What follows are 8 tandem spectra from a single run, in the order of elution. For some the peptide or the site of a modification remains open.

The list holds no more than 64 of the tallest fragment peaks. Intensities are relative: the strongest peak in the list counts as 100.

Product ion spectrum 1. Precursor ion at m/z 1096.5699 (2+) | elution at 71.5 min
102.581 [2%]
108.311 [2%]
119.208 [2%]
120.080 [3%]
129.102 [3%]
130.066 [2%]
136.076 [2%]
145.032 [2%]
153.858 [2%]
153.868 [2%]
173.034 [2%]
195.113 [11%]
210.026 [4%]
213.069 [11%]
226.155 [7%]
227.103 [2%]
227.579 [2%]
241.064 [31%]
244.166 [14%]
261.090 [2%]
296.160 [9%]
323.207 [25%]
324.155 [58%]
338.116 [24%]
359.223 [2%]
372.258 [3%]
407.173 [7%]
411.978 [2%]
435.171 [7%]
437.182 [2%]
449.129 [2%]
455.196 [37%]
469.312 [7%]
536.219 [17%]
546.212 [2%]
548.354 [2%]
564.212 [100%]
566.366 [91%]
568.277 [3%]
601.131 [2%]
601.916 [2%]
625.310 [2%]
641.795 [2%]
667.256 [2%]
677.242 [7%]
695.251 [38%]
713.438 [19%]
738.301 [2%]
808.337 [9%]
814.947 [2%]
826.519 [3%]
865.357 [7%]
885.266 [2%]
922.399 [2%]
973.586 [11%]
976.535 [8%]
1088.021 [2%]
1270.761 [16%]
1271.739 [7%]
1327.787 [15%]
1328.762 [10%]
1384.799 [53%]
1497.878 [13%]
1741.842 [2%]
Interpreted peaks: [(244.17, "y2"), (372.26, "y3"), (469.31, "y4"), (566.37, "y5"), (713.44, "y6"), (826.52, "y7"), (973.59, "y8"), (1270.76, "y11"), (1327.79, "y12"), (1384.80, "y13"), (1497.88, "y14"), (976.54, "y18 2+"), (241.06, "b2"), (338.12, "b3"), (435.17, "b4"), (564.21, "b5"), (695.25, "b6"), (808.34, "b7"), (865.36, "b8"), (129.10, "y1-H2O"), (226.16, "y2-H2O"), (677.24, "b6-H2O"), (213.07, "a2"), (407.17, "a4"), (536.22, "a5"), (667.26, "a6"), (195.11, "internal PP"), (227.10, "internal PE"), (261.09, "internal EM"), (323.21, "internal PPK"), (324.16, "internal PPE"), (455.20, "internal PPEM"), (568.28, "internal PPEML"), (120.08, "immonium F")]
Proposed sequence: C[+39.9949]PPPEMLGGPSIFIFPPKPK, 75%; or another sequence or form, 25%

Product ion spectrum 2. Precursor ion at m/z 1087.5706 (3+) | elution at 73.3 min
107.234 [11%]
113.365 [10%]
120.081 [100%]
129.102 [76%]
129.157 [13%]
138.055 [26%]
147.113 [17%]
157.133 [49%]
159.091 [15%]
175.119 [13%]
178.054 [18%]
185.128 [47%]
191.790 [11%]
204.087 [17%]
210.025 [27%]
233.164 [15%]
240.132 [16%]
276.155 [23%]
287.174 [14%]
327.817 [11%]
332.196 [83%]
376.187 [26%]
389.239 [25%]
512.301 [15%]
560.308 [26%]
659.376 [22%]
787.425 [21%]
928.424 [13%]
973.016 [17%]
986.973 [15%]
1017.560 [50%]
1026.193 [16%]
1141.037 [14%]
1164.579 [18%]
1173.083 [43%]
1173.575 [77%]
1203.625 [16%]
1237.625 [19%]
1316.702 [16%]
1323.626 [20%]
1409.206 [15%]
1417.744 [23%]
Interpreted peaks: [(147.11, "y1"), (276.16, "y2"), (389.24, "y3"), (1017.56, "y9"), (1203.63, "y11"), (1316.70, "y12"), (1417.74, "y13"), (1173.08, "y21 2+"), (185.13, "b2"), (332.20, "b3"), (560.31, "b5"), (659.38, "b6"), (787.43, "b7"), (129.10, "y1-H2O"), (1164.58, "y21-NH3 2+"), (157.13, "a2"), (376.19, "internal FLD"), (120.08, "immonium F"), (159.09, "immonium W"), (1173.58, "y21 2+ isotope")]
Proposed sequence: ALFLDVQKPSQDEWGKTLDAMEAALLLEK as its M+1 isotope, 85%; or another sequence or form, 15%

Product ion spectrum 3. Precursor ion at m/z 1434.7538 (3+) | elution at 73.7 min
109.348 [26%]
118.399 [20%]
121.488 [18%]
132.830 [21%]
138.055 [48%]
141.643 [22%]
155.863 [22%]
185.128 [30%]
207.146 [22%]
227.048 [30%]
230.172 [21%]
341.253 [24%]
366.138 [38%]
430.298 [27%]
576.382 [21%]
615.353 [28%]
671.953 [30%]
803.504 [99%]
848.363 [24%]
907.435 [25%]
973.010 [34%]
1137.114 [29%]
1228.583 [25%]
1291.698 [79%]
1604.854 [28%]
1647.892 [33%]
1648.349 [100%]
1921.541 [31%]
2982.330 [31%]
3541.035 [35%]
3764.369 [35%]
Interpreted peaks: [(430.30, "y4"), (803.50, "y7"), (1137.11, "y20 2+"), (1291.70, "y23 2+"), (1604.85, "y28 2+"), (1648.35, "y29 2+"), (185.13, "b2"), (907.44, "b9"), (615.35, "b6-H2O")]
Proposed sequence: LALYTAC[+57.0215]GGVSPQQC[+57.0215]LPVLLDVGTNN[+0.9840]EELLRDPLYIGLK as its M+1 isotope, 30%; or LALYTAC[+57.0215]GGVSPQQC[+57.0215]LPVLLDVGTN[+0.9840]NEELLRDPLYIGLK as its M+1 isotope, 25%; or another sequence or form, 45%

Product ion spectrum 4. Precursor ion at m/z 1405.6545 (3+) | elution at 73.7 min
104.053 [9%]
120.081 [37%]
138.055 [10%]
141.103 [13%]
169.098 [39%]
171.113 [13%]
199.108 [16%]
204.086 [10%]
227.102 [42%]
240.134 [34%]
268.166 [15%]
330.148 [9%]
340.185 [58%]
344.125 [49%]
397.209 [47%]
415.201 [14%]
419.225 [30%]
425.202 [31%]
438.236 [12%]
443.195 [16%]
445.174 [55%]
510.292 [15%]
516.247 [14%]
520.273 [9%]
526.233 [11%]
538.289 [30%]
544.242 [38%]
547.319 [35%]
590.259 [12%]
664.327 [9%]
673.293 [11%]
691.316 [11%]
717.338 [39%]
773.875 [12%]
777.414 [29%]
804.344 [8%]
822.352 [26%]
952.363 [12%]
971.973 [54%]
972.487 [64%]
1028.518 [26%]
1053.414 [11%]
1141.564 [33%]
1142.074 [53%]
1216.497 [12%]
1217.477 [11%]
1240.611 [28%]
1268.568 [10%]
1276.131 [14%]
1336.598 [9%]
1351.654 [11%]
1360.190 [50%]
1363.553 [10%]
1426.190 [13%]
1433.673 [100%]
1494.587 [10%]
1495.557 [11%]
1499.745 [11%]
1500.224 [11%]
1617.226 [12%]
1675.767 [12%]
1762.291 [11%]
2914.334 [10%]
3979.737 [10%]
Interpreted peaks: [(419.23, "y4"), (547.32, "y5"), (1336.60, "y12"), (1433.67, "y13"), (717.34, "y13 2+"), (773.88, "y14 2+"), (1675.77, "y15"), (971.97, "y18 2+"), (1028.52, "y19 2+"), (1141.56, "y21 2+"), (1240.61, "y23 2+"), (1276.13, "y24 2+"), (1360.19, "y26 2+"), (199.11, "b2"), (330.15, "b3"), (445.17, "b4"), (544.24, "b5"), (691.32, "b6"), (822.35, "b7"), (1053.41, "b9"), (1216.50, "b10"), (1363.55, "b11"), (1494.59, "b12"), (1351.65, "y26-NH3 2+"), (526.23, "b5-H2O"), (673.29, "b6-H2O"), (804.34, "b7-H2O"), (171.11, "a2"), (516.25, "a5"), (141.10, "internal PA-CO"), (169.10, "internal PA"), (227.10, "internal PE"), (240.13, "internal PAA"), (268.17, "internal PAV"), (340.19, "internal PEL"), (344.13, "internal PMD"), (397.21, "internal PAVE"), (425.20, "internal PTPE"), (438.24, "internal PAAPT"), (443.20, "internal PMDV"), (510.29, "internal PAVEL"), (538.29, "internal PTPEL"), (590.26, "internal PMDVF"), (104.05, "immonium M"), (120.08, "immonium F"), (1142.07, "y21 2+ isotope")]
Proposed sequence: TPMDVFMC[+57.0215]AYFMPAAPTPELPAVELPTGQDLC[+57.0215]DKGNTK as its M+2 isotope, 99%
From protein: Vitamin D-binding protein (GC, A0ABI7XRM3); Residues: 304-341; Organism: Felis catus

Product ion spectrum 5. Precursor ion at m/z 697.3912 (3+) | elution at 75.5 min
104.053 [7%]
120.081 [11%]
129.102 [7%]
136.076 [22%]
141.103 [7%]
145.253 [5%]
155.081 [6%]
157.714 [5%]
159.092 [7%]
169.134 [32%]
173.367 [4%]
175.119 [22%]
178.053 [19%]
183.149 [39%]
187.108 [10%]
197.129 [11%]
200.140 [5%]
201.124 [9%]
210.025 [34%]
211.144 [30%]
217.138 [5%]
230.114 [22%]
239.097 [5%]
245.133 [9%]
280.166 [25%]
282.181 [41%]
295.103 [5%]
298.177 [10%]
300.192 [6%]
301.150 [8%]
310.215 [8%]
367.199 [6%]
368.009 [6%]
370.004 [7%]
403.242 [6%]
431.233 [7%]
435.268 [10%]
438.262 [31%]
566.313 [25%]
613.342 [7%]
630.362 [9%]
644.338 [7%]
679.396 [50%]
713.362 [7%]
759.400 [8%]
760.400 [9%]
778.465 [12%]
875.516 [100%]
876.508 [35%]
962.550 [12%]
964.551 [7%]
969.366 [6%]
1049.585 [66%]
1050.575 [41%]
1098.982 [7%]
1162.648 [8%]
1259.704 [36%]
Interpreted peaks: [(175.12, "y1"), (435.27, "y3"), (566.31, "y4"), (679.40, "y5"), (778.47, "y6"), (875.52, "y7"), (438.26, "y7 2+"), (962.55, "y8"), (1049.59, "y9"), (630.36, "y11 2+"), (187.11, "b2"), (300.19, "b3"), (431.23, "b4"), (759.40, "b8"), (282.18, "b3-H2O"), (613.34, "b6-H2O"), (169.13, "internal PV-CO"), (183.15, "internal PI-CO"), (197.13, "internal PV"), (201.12, "internal SL"), (211.14, "internal PI"), (217.14, "internal LM-CO"), (230.11, "internal TGA"), (245.13, "internal LM"), (280.17, "internal PIS-H2O"), (298.18, "internal PIS"), (301.15, "internal TGAA"), (310.22, "internal PVL"), (104.05, "immonium M"), (120.08, "immonium F"), (760.40, "b8 isotope")]
Proposed sequence: VSLMVTGAAPISSPVLMFLR as its M+1 isotope, 99%
From protein: Long-chain-fatty-acid--CoA ligase (ACSL5, A0ABI7W132); Residues: 466-485; Organism: Felis catus

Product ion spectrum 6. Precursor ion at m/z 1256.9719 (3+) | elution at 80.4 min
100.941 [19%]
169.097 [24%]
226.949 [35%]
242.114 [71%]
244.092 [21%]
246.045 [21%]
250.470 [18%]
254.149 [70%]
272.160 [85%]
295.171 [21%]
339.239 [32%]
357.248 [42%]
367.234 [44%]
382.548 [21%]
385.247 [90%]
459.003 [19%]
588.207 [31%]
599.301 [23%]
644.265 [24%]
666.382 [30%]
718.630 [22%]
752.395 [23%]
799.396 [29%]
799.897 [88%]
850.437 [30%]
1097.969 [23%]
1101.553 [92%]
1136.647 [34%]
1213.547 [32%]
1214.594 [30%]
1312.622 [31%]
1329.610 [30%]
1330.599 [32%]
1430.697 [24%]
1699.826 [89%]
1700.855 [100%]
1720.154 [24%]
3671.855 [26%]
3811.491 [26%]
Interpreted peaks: [(1101.55, "y9"), (1430.70, "y12"), (1699.83, "y15"), (850.44, "y15 2+"), (272.16, "b3"), (385.25, "b4"), (666.38, "b7"), (1136.65, "b11"), (1312.62, "y11-NH3"), (254.15, "b3-H2O"), (367.23, "b4-H2O"), (357.25, "a4"), (169.10, "internal PA"), (599.30, "internal PATTDL")]
Proposed sequence: LGTLPPSPM[+15.9949]LLSMN[+0.9840]EVTASLPATTDLPEFFIASYK, 55%; or another sequence or form, 45%

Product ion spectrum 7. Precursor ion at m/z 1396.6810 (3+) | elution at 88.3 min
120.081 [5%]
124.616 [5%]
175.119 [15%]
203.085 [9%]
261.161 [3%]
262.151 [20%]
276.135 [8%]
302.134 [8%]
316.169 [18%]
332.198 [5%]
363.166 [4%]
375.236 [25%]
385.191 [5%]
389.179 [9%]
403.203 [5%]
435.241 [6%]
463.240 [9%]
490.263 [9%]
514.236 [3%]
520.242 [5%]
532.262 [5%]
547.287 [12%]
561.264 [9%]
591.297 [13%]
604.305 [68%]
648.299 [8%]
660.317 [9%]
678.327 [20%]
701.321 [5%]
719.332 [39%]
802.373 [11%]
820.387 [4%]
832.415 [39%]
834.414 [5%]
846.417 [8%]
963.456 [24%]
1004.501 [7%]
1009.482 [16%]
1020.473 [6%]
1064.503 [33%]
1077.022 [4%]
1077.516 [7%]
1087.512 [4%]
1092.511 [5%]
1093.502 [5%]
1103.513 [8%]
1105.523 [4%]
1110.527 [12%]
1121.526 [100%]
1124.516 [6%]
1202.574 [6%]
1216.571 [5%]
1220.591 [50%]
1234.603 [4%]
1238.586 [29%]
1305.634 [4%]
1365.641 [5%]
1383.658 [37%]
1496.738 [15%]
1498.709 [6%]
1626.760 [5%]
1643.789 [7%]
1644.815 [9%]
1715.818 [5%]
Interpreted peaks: [(175.12, "y1"), (262.15, "y2"), (375.24, "y3"), (490.26, "y4"), (547.29, "y5"), (604.31, "y6"), (719.33, "y7"), (832.42, "y8"), (963.46, "y9"), (1064.50, "y10"), (1121.53, "y11"), (561.26, "y11 2+"), (1220.59, "y12"), (1383.66, "y13"), (1496.74, "y14"), (203.09, "b2"), (316.17, "b3"), (463.24, "b4"), (591.30, "b5"), (678.33, "b6"), (846.42, "b8"), (1009.48, "b9"), (1110.53, "b10"), (1238.59, "b11"), (1498.71, "b13"), (1626.76, "b14"), (701.32, "y7-H2O"), (1103.51, "y11-H2O"), (1202.57, "y12-H2O"), (1365.64, "y13-H2O"), (660.32, "b6-H2O"), (1092.51, "b10-H2O"), (1093.50, "b10-NH3"), (435.24, "a4"), (261.16, "internal LF"), (276.14, "internal FQ"), (302.13, "internal ATE"), (332.20, "internal ALF"), (363.17, "internal FQS"), (389.18, "internal QPY"), (403.20, "internal GTML"), (120.08, "immonium F")]
Proposed sequence: MALFQSPAYTQPYQGSSVTLATEAFLYVGTMLDGGDLSR as its M+2 isotope, 99%
From protein: Uromodulin (UMOD, A0ABI7Z939); Residues: 461-499; Organism: Felis catus

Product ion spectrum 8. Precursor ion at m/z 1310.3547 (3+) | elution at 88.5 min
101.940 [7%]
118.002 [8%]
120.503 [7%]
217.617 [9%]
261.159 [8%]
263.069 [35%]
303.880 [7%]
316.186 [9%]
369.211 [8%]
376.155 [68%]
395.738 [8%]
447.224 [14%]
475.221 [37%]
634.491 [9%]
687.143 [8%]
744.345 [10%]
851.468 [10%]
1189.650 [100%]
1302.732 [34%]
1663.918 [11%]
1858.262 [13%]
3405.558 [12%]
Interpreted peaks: [(261.16, "y2"), (851.47, "y7"), (1189.65, "y10"), (1302.73, "y11"), (263.07, "b2"), (376.16, "b3"), (475.22, "b4"), (744.35, "b7"), (447.22, "a4"), (369.21, "internal VPTA")]
Proposed sequence: DM[+15.9949]LVPTAVWSGGQDLLADVNDVSILLPQITNLVYNK as its M+1 isotope, 60%; or another sequence or form, 40%

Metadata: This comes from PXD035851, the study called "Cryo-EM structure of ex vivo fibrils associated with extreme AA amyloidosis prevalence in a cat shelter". The sample under study is from Felis catus. AA amyloid fibrils were extracted post-mortem from the kidney of a domestic short hair cat that died of renal failure in a shelter with high AA amyloidosis prevalence. The fibril extract was analysed by cryo-EM for structure and by LC-MS/MS to identify the fibril protein (serum amyloid A). There is a single proteomics run and no comparison groups. Proteins were subjected to digestion with trypsin. Mass spectrometer: Q Exactive. Fragmentation method: HCD.